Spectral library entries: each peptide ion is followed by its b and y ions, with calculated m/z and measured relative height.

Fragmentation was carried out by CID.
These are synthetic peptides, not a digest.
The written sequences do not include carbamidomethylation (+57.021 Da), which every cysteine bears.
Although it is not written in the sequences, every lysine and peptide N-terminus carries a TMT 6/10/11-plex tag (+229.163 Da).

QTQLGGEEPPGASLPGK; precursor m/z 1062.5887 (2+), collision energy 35
-----
(358.229 80) b1
(376.276 110) y1
(433.297 30) y2
(459.276 60) b2
(526.819 30) y9^2
(530.350 999) y3
(587.335 230) b3
(643.434 130) y4
(700.419 250) b4
(712.883 10) y13^2
(730.466 170) y5
(757.441 160) b5
(801.503 50) y6
(814.462 120) b6
(858.525 240) y7
(943.505 639) b7
(955.577 190) y8
(1052.630 529) y9
(1072.547 889) b8
(1169.600 110) b9
(1181.673 140) y10
(1310.715 40) y11
(1323.674 40) b11
(1367.737 90) y12
(1394.711 140) b12
(1424.758 200) y13
(1481.743 100) b13
(1537.842 80) y14
(1594.827 350) b14
(1665.901 10) y15
(1748.902 30) b16
(1766.949 50) y16
-----

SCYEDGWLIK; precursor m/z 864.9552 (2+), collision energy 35
-----
(317.202 30) b1
(376.276 320) y1
(477.233 50) b2
(489.360 170) y2
(602.444 160) y3
(640.296 60) b3
(769.339 160) b4
(788.523 60) y4
(845.545 999) y5
(884.366 979) b5
(941.387 80) b6
(960.572 140) y6
(1089.614 80) y7
(1127.467 180) b7
(1240.551 230) b8
(1252.677 70) y8
(1353.635 260) b9
(1412.708 70) y9
-----

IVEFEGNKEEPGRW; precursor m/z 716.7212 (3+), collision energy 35
-----
(343.254 90) b1
(442.323 60) b2
(515.273 410) y4
(565.811 30) y7^2
(571.365 150) b3
(622.833 30) y8^2
(644.315 150) y5
(651.344 330) y9^2
(688.403 100) b8^2
(718.434 20) b4
(752.924 330) b9^2
(773.358 40) y6
(789.399 210) y11^2
(817.445 999) b10^2
(847.476 160) b5
(853.920 40) y12^2
(865.972 20) b11^2
(894.483 100) b12^2
(903.455 390) y13^2
(904.498 160) b6
(1018.541 20) b7
-----

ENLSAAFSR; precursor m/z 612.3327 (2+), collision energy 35
-----
(175.119 50) y1
(262.151 60) y2
(319.666 20) y6^2
(359.213 360) b1
(376.208 200) y7^2
(409.219 70) y3
(433.230 60) y8^2
(473.256 300) b2
(480.257 110) y4
(551.294 130) y5
(586.340 280) b3
(638.326 330) y6
(673.372 250) b4
(744.409 500) b5
(751.410 220) y7
(815.446 999) b6
(865.453 559) y8
(962.514 440) b7
(1049.547 350) b8
-----

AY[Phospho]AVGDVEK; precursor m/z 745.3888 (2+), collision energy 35
-----
(301.207 60) b1
(376.276 300) y1
(505.318 160) y2
(544.237 90) b2
(604.387 889) y3
(615.274 150) b3
(714.343 280) b4
(719.414 100) y4
(771.364 60) b5
(776.435 290) y5
(875.504 130) y6
(886.391 999) b6
(946.541 100) y7
(985.459 130) b7
(1114.502 280) b8
(1189.570 80) y8
-----